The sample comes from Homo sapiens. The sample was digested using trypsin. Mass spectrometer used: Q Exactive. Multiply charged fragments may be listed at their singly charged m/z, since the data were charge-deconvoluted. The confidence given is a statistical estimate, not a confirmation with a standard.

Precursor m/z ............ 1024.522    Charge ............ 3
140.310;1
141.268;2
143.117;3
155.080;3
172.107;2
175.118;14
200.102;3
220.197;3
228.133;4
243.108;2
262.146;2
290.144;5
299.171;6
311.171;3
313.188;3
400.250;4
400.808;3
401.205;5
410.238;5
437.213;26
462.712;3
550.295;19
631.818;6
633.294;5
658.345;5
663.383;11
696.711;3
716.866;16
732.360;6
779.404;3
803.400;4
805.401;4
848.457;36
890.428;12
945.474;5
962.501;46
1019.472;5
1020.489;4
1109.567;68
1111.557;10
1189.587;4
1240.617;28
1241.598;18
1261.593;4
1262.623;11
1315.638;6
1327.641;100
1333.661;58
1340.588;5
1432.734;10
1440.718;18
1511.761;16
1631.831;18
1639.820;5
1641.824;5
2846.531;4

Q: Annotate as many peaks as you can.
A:
y1: 175.12
y2: 290.14
y3: 437.21
y4: 550.30
y5: 663.38
y7: 848.46
y8: 962.50
y9: 1109.57
y10: 1240.62
y11: 1327.64
y12: 1440.72
y13: 1511.76
y14: 1639.82
b3: 228.13
b8: 805.40
b10: 1020.49
b12: 1262.62
b13: 1333.66
b14: 1432.73
b16: 1631.83
y8-NH3: 945.47
y21-H2O 2+: 1189.59
b4-H2O: 311.17
b5-H2O: 410.24
b7-H2O: 658.35
b13-H2O: 1315.64
a2: 143.12
int(QA-CO): 172.11
int(QA): 200.10
int(AVQ): 299.17
int(QAI): 313.19

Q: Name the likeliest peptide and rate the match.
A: GIGTVTFEQSIEAVQAISMFNGQLLFDR, 99%

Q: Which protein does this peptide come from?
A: Heterogeneous nuclear ribonucleoprotein M (HNRNPM, P52272), residues 245 to 272.

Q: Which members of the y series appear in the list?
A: y1, y2, y3, y4, y5, y7, y8, y9, y10, y11, y12, y13 and y14.

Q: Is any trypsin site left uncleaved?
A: None.